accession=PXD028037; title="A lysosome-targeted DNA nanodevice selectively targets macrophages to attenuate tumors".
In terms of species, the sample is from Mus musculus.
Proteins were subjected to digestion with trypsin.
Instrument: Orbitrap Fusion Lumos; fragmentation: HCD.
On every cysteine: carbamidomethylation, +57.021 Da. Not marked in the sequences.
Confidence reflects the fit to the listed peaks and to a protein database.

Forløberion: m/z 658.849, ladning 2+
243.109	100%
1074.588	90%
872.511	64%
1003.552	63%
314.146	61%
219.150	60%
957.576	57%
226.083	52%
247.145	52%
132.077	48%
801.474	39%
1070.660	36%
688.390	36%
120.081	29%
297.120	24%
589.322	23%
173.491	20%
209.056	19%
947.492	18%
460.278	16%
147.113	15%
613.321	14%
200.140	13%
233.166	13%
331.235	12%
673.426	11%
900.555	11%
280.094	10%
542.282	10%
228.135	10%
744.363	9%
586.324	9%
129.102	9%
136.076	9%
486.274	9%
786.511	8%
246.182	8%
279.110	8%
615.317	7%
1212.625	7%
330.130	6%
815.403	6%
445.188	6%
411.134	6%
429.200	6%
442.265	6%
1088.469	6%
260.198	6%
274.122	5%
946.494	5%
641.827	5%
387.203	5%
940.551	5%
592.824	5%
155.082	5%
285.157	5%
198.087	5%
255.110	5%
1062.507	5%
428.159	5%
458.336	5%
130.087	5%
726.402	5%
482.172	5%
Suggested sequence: NQAMALVEEALK (confidence 0.99)
Mods: none
Molecular formula: C56H97N15O19S
Monoisotopic mass: 1315.6806 Da
Matched intensity: 53%
Cleavages seen: 10 of 11
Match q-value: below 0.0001
Protein: Interferon-induced protein with tetratricopeptide repeats 2 (Ifit2, Q64112)
Protein positions: 227-238
Taxon: Mus musculus
Observed mass: 1315.683 Da
Residues whose order the peaks leave open: N1-Q2
Peak annotations:
243.109	100% <b2>
1074.588	90% <y10>
872.511	64% <y8>
1003.552	63% <y9>
314.146	61% <b3>
219.150	60% <?>
957.576	57% <?>
226.083	52% <b2-NH3>
247.145	52% <?>
132.077	48% <?>
801.474	39% <y7>
1070.660	36% <?>
688.390	36% <y6>
120.081	29% <?>
297.120	24% <b3-NH3>
589.322	23% <y5>
173.491	20% <?>
209.056	19% <?>
947.492	18% <?>
460.278	16% <y4>
147.113	15% <y1>
613.321	14% <?>
200.140	13% <?>
233.166	13% <?>
331.235	12% <y3>
673.426	11% <?>
900.555	11% <?>
280.094	10% <?>
542.282	10% <?>
228.135	10% <?>
744.363	9% <?>
586.324	9% <?>
129.102	9% <y1-H2O>
136.076	9% <?>
486.274	9% <?>
786.511	8% <?>
246.182	8% <?>
279.110	8% <?>
615.317	7% <?>
1212.625	7% <?>
330.130	6% <internal-EEA>
815.403	6% <?>
445.188	6% <b4>
411.134	6% <?>
429.200	6% <internal-VEEA>
442.265	6% <y4-H2O>
1088.469	6% <?>
260.198	6% <y2>
274.122	5% <internal-AMA>
946.494	5% <?>
641.827	5% <?>
387.203	5% <?>
940.551	5% <?>
592.824	5% <y11-H2O(2+)>
155.082	5% <?>
285.157	5% <?>
198.087	5% <?>
255.110	5% <?>
1062.507	5% <?>
428.159	5% <b4-NH3>
458.336	5% <?>
130.087	5% <y1-NH3>
726.402	5% <?>
482.172	5% <?>
Another precursor seems to contribute: VFIGNLNTLVVK, charge 2, m/z 658.90; its peaks: y2 246.18, b2 247.15, y4 458.34, y6 673.43, y7 786.51, y8 900.56, y9 957.58, y10 1070.66